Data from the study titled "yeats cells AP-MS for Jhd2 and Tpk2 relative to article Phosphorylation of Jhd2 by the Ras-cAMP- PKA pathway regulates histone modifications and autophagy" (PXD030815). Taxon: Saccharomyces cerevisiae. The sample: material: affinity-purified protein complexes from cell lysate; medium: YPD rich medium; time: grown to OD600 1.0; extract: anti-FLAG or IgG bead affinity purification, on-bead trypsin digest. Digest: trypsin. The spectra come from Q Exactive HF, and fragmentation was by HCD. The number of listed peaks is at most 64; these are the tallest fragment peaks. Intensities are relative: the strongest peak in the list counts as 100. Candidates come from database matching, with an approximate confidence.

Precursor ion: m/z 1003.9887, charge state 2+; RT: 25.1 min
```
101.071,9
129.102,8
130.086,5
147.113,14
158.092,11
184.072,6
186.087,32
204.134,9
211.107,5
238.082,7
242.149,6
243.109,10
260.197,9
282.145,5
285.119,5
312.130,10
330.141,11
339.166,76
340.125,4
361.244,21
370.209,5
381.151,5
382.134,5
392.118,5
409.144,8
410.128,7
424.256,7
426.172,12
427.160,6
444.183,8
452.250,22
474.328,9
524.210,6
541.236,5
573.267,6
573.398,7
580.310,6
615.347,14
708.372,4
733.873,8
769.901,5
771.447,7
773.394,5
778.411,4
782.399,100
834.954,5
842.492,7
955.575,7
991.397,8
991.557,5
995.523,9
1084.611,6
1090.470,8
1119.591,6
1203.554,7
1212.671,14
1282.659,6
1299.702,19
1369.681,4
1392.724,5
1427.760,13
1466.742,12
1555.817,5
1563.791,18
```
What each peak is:
101.07,imm(Q)
129.10,y1-H2O
130.09,y1-NH3
147.11,y1
158.09,a2
186.09,b2
243.11,b3
260.20,y2
282.15,int. PPS
312.13,b4-H2O
330.14,b4
361.24,y3
426.17,b5-H2O
427.16,b5-NH3
444.18,b5
474.33,y4
524.21,b6-NH3
541.24,b6
573.27,int. PPSYQ
573.40,y5
733.87,y13^2+
773.39,y14-H2O^2+
782.40,y14^2+
1119.59,y10
1282.66,y11
1369.68,y12
1466.74,y13
1563.79,y14
Top candidate: NAGSNPPSYQSSEDVITIK - near certain
Elemental formula: C85H135N23O33; Calculated monoisotopic mass: 2005.9593 Da; Error: +1.8 ppm; Explained intensity: 52%; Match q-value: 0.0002; Organism: Saccharomyces cerevisiae; Observed mass: 2005.963 Da; Residues the ladder does not order: N1-A2, Q10-D14